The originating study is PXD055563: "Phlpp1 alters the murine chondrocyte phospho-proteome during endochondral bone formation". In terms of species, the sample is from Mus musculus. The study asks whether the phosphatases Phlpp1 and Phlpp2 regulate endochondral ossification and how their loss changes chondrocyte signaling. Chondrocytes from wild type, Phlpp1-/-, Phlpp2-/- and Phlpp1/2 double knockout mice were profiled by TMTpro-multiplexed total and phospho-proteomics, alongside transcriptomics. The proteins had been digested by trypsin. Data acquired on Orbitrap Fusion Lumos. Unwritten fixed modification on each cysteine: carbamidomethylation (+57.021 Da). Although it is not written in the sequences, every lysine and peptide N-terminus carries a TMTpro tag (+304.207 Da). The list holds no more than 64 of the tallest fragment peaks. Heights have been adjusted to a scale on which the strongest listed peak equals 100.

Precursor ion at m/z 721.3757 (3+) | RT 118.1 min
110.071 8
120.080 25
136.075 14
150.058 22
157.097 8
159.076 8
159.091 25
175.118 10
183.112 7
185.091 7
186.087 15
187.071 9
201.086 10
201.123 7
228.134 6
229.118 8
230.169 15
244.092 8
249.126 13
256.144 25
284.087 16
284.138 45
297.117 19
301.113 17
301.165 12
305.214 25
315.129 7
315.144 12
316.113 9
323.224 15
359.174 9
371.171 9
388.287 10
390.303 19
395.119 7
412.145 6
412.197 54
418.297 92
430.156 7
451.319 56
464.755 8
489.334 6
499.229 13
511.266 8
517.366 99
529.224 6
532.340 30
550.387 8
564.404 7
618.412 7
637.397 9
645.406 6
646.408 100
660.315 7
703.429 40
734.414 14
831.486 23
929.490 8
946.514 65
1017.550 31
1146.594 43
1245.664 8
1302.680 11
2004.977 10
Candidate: IVEGQDAEVGLSPWQVM 99%
Mods: only the fixed ones; Molecular formula: C90[13C]7H153N21[15N]2O30S; Theoretical neutral mass: 2161.1050 Da; Precursor mass error: +0.1 ppm; Matched intensity: 77%; Protein's organism: Bos taurus; Precursor neutral mass: 2161.105 Da
Assigned peaks: 150.058 [y1], 157.097 [internal VG], 159.076 [internal EG-CO], 159.091 [immonium W], 183.112 [internal LS-H2O], 185.091 [internal SP], 186.087 [internal GQ], 187.071 [internal EG], 201.086 [internal AE], 201.123 [internal LS], 228.134 [internal QV], 229.118 [internal VE], 244.092 [internal QD], 249.126 [y2], 256.144 [internal PW-CO], 284.138 [internal PW], 297.117 [internal EGQ-H2O], 301.113 [internal GQD], 305.214 [cleaved tag], 315.129 [internal EGQ], 315.144 [internal WQ], 316.113 [internal DAE], 359.174 [y3-H2O], 371.171 [internal SPW], 390.303 [a1], 412.197 [internal PWQ], 418.297 [b1], 430.156 [internal EGQD], 499.229 [internal SPWQ], 511.266 [internal PWQV], 517.366 [b2], 618.412 [a3], 646.408 [b3], 660.315 [y5], 703.429 [b4], 831.486 [b5], 929.490 [b6-NH3], 946.514 [b6], 1017.550 [b7], 1146.594 [b8], 1245.664 [b9], 1302.680 [b10]